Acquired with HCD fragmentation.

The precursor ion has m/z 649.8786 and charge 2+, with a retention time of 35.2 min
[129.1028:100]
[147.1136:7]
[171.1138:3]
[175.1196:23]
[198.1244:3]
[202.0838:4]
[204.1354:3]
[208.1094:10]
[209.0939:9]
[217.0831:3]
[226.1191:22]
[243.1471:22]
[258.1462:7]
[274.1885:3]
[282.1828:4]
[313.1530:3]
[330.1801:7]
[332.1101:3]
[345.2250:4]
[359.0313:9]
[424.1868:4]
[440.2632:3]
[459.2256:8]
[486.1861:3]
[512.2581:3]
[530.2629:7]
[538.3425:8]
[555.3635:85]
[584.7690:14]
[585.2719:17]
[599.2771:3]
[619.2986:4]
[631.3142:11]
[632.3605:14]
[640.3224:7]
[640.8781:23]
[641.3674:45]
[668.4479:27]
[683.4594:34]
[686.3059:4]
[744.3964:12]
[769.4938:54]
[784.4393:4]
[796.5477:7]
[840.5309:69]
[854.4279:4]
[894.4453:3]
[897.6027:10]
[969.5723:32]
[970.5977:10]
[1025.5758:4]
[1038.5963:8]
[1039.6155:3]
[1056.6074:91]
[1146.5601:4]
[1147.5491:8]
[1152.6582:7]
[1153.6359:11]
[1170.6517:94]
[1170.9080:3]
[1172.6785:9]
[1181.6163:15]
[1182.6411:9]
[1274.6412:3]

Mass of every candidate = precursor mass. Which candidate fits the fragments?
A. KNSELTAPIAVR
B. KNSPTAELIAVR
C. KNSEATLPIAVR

Pick C, KNSEATLPIAVR. Matched b and y ions per candidate: 13 for A, 9 for B and 17 for C.

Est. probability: 0.99
Annotated peaks:
  175.1196 y1
  274.1885 y2
  345.2250 y3
  555.3635 y5
  668.4479 y6
  769.4938 y7
  840.5309 y8
  969.5723 y9
  1056.6074 y10
  1170.6517 y11
  243.1471 b2
  330.1801 b3
  459.2256 b4
  530.2629 b5
  631.3142 b6
  744.3964 b7
  1025.5758 b10
  538.3425 y5-NH3
  1038.5963 y10-H2O
  1152.6582 y11-H2O
  1153.6359 y11-NH3
  226.1191 b2-NH3
  313.1530 b3-NH3
  640.8781 prec-H2O(2+)
  641.3674 prec-NH3(2+)
  171.1138 AV internal
  202.0838 NS internal
  217.0831 SE internal
  282.1828 PIA internal